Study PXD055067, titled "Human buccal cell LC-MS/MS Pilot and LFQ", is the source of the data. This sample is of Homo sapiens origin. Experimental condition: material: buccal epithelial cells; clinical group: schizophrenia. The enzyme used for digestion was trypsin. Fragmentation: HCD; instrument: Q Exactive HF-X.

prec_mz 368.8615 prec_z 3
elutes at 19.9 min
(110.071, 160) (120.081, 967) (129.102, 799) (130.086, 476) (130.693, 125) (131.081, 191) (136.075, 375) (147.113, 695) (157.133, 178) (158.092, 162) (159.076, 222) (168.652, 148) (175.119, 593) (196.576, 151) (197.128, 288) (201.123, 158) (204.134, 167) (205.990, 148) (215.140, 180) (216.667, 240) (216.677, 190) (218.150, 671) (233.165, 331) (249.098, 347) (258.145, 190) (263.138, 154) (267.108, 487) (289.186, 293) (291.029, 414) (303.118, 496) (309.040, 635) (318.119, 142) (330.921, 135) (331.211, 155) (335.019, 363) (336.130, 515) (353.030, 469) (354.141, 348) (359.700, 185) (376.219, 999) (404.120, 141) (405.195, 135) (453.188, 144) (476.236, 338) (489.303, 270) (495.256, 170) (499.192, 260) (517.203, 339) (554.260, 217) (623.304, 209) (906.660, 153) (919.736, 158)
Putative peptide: EHSYVLSAAK
Assignment confidence: near certain, 99%
Modified residues: none; Monoisotopic mass: 1103.5611 Da; Share of listed intensity explained: 44%; Source protein: Zinc finger protein 185 (ZNF185, O15231); Protein positions: 192-201; Neutral mass: 1103.563 Da; Residues the ladder does not order: E1-H2
Interpreted peaks: [(110.071, "imm H"), (129.102, "y1-H2O+"), (130.086, "y1-NH3+"), (136.075, "imm Y"), (147.113, "y1+"), (201.123, "y2-NH3+"), (218.150, "y2+"), (249.098, "b2-H2O+"), (267.108, "b2+"), (289.186, "y3+"), (336.130, "b3-H2O+"), (354.141, "b3+"), (376.219, "y4+"), (489.303, "y5+"), (499.192, "b4-H2O+"), (517.203, "b4+")]